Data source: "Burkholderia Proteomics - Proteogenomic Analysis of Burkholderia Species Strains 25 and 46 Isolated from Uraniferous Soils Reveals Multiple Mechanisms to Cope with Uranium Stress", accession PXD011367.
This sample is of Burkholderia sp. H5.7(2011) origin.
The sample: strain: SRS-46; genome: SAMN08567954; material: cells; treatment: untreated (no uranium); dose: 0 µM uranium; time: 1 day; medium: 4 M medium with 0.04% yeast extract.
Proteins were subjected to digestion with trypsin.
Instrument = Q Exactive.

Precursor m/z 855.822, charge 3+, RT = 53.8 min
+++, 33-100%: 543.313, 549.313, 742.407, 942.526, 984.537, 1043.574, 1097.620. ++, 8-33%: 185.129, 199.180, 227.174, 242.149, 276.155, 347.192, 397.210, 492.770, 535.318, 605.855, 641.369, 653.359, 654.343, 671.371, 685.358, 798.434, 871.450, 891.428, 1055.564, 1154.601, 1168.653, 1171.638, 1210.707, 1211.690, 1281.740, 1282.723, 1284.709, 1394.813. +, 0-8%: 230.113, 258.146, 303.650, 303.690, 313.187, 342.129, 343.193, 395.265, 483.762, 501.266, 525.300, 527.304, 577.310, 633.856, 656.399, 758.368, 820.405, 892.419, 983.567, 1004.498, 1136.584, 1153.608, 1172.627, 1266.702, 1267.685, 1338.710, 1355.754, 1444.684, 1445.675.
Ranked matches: {"LLSVKDAQELIALQASLTQPVAEK": 0.99}
Modified residues: none
Molecular formula: C114H197N29O37
Calculated monoisotopic mass: 2564.4425 Da
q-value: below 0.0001
Measured neutral mass: 2564.444 Da
Matched peaks: y5+ (543.313) | b10+ (1097.620) | b9+ (984.537) | y10+ (1043.574) | b10++ (549.313) | b9++ (492.770) | y3+ (347.192) | b12+ (1281.740) | y11+ (1171.638) | y6-NH3+ (654.343) | b2+ (227.174) | b11+ (1210.707) | a2+ (199.180) | b12++ (641.369) | b11++ (605.855) | y6+ (671.371) | int IA (185.129) | y11-NH3+ (1154.601) | y6-H2O+ (653.359) | y2+ (276.155) | int LQ (242.149) | y12+ (1284.709) | int PVAE (397.210) | b13+ (1394.813) | y13+ (1355.754) | y11-H2O++ (577.310) | y2-H2O+ (258.146) | y5-H2O+ (525.300) | y12-H2O+ (1266.702) | b4-H2O+ (395.265) | int ALQ (313.187) | y11-H2O+ (1153.608) | int TQ (230.113) | y12-H2O++ (633.856) | y13-NH3+ (1338.710) | b6+ (656.399) | y12-NH3+ (1267.685) | b9-H2O++ (483.762)